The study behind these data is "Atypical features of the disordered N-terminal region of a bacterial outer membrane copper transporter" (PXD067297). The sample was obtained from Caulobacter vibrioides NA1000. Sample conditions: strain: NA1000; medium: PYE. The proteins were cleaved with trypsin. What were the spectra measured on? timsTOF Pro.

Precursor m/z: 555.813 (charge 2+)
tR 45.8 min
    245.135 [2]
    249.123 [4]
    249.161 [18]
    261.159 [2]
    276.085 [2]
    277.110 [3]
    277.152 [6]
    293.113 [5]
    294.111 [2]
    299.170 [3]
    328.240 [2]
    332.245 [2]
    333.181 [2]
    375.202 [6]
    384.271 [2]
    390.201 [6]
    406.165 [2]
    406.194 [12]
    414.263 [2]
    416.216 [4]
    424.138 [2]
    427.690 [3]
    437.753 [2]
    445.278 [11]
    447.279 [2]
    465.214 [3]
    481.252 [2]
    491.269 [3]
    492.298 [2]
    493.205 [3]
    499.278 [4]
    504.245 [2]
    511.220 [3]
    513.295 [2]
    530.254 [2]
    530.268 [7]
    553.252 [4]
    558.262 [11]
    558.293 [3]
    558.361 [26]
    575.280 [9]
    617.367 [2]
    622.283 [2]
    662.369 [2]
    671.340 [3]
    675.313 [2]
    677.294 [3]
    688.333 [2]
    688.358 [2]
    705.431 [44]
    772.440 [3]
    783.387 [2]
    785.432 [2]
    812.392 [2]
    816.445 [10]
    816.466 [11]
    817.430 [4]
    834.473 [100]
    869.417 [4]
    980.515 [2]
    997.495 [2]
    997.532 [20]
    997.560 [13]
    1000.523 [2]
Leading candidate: LYEFLNALK, probability 0.99
Modified residues: none; Molecular formula: C54H83N11O14; Share of listed intensity explained: 64%; Cleavages seen: 5 of 8; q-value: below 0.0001; Species: Caulobacter vibrioides; Measured neutral mass: 1109.611 Da
Assigned peaks:
445.278: y4
558.361: y5
705.431: y6
834.473: y7
997.532: y8
499.278: y8²⁺
277.152: b2
406.194: b3
816.466: y7-H2O
980.515: y8-NH3
249.161: a2
261.159: int(FL)
293.113: int(YE)
299.170: int(LNA)
375.202: int(FLN)
390.201: int(EFL)
504.245: int(EFLN)